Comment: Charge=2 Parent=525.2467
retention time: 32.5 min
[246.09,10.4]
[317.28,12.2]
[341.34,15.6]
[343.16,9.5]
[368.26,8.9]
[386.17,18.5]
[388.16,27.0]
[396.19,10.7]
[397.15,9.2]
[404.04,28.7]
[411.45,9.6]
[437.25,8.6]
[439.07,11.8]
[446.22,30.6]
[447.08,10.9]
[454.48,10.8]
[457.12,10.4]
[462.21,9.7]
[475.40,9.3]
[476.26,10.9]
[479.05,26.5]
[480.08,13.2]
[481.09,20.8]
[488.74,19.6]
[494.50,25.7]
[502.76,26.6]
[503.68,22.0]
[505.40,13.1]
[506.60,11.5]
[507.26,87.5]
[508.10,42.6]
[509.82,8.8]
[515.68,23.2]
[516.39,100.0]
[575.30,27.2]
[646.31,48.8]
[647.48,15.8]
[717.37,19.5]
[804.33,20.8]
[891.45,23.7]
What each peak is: 516.39 (prec-H2O 2+); 646.31 (y6); 446.22 (y4); 404.04 (b5); 575.30 (y5); 891.45 (y9); 804.33 (y8 or b9); 717.37 (y7); 386.17 (b5-H2O); 647.48 (y6 13C); 317.28 (y3); 447.08 (y4 13C); 246.09 (b3 or y2); 457.12 (b6-H2O)
Peptide call: SASSAAEEAAR (prob. 0.99)
Theoretical neutral mass: 1048.4785 Da
Explained intensity: 43%
Organism: Myxococcus xanthus
Observed mass: 1048.479 Da
Residues the ladder does not order: S1-A2, A9-R11

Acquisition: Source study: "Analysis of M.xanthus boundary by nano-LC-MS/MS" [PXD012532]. Sample from Myxococcus xanthus DK 1622. Proteomics of Myxococcus xanthus colony boundaries formed between wild-type DK1622 and the incompatible immunity mutant ΔMXAN_0049 on agar plates. Cells from the boundary zone are compared with cells from non-boundary interaction zones (DK1622 against DK1622 and ΔMXAN_0049 against ΔMXAN_0049), with three biological replicates each. Experimental condition: strain: DK1622; material: colony cells from interaction zone; medium: CTT agar (1.5%); pairing: wild type with wild type (non-boundary); genotype: wild type. Digestion was done with trypsin. Instrument: LTQ Orbitrap Velos, CID. Low-resolution MS/MS; allow 0.5 m/z on fragment masses.